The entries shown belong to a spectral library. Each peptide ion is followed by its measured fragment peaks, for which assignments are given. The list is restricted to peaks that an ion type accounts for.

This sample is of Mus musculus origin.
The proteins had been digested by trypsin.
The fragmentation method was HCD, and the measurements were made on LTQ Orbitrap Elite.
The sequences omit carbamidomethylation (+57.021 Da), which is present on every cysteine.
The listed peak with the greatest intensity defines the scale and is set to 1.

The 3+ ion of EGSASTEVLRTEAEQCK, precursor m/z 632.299
256.092, 0.17 b3-H2O
435.200, 0.09 y3
511.239, 0.18 y8 2+
617.319, 0.11 y10 2+
617.815, 0.13 y10 2+ isotope
626.296, 0.09 p-H2O 3+
635.275, 0.13 y5
681.836, 0.33 y11 2+
732.362, 0.71 y12 2+
775.877, 1.00 y13 2+
811.406, 0.11 y14 2+
811.904, 0.21 y14 2+ isotope
Estimated probability: 99%